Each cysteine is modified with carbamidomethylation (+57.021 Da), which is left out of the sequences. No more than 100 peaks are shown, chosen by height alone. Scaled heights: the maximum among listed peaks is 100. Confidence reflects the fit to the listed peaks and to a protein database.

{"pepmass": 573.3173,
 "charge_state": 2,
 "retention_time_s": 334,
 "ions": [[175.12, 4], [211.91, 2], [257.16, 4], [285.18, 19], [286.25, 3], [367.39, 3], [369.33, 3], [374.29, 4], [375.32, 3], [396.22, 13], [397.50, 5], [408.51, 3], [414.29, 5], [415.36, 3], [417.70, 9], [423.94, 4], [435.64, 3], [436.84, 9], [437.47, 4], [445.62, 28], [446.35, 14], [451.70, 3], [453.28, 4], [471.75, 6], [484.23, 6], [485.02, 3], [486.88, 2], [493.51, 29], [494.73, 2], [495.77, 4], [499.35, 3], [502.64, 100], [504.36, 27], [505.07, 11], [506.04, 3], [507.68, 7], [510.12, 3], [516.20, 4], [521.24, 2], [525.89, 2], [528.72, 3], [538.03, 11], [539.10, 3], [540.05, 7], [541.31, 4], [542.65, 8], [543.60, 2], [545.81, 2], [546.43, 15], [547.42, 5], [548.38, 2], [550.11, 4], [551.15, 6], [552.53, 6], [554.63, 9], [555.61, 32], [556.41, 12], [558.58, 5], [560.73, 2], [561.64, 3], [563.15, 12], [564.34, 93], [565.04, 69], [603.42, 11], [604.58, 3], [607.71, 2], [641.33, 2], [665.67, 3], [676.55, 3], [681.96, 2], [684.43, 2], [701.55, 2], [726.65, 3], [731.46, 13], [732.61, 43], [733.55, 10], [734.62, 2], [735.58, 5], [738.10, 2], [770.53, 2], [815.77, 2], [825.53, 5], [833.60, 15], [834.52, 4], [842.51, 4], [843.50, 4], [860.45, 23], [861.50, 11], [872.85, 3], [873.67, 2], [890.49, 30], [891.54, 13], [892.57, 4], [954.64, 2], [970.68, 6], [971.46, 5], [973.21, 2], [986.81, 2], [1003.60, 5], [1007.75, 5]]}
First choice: AALGTGETAAKR, very high
Chemical formula: C47H84N16O17
Theoretical neutral mass: 1144.6200 Da
Mass error: +0.0 ppm
Residues the ladder does not order: G6-E7
Assignments: y_1 175.12, y_3 374.29, y_5 546.43, y_7 732.61, y_8 833.60, y_8(2+) 417.70, y_9 890.49, y_10 1003.60, y_10(2+) 502.64, y_11(2+) 538.03, b_5 414.29, b_8 701.55, b_10 843.50, y_10-18(2+) 493.51, b_5-18 396.22, b_6-18 453.28, b_10-18 825.53, b_11-17 954.64, a_4 or y_2-18 285.18, y_4 or y_9(2+) 445.62, precursor-18(2+) 564.34, y_5+i 547.42, y_7+i 733.55, y_8+i 834.52, y_9+i 891.54

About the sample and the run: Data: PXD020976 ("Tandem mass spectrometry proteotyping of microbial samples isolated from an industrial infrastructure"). The digestion used trypsin. The mass spectrometer used for acquisition was LTQ Orbitrap. Fragment tolerance: 0.5 m/z.